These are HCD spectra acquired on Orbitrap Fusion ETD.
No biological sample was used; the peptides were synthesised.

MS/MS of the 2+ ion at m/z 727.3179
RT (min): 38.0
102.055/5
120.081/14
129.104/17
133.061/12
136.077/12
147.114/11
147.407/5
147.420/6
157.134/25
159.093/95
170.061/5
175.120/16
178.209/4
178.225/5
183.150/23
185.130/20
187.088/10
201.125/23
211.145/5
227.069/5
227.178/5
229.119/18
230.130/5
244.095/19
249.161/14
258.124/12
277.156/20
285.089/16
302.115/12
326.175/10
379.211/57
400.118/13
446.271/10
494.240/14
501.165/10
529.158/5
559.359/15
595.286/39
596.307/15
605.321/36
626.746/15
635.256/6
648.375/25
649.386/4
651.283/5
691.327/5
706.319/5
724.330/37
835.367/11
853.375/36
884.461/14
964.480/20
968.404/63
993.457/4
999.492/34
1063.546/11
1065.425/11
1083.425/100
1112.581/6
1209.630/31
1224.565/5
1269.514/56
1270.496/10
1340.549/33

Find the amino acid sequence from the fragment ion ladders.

The precursor has m/z 727.3179 and charge 2+, which gives a neutral mass of 1452.621 Da.

y series, C-terminal end first, starting from the mass of water plus a proton (19.018):
y? 494.240: +475.222 = a gap, not read here
y? 595.286: +101.046 = T
y? 724.330: +129.044 = E
y? 853.375: +129.045 = E
y? 968.404: +115.029 = D
y? 1083.425: +115.021 = D
y? 1269.514: +186.089 = W
y? 1340.549: +71.035 = A
Delta mass, final y ion to intact peptide (MH+): 113.08 = L/I

Putting the steps together: LAWDDEET<475.222>. This is not a full sequence. Each L may be isoleucine.

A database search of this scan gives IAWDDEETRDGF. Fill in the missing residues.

RDGF accounts for the 475.222 gap (calc. 475.218).
Whole peptide: calculated 1452.616 Da, measured 1452.621.

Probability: 98%
Fragment assignments:
y9: 1083.425
imm(W): 159.093
y8: 968.404
y10: 1269.514
y5: 595.286
y6: 724.330
y7: 853.375
y11: 1340.549
a2: 157.134
b2: 185.130
y10-NH3²⁺: 626.746
y4: 494.240
imm(F): 120.081
internal WD: 302.115
internal AW: 258.124
y7-H2O: 835.367
y9-H2O: 1065.425
y10 iso1: 1270.496
y10²⁺: 635.256
internal AW-CO: 230.130
imm(E): 102.055
y6-H2O: 706.319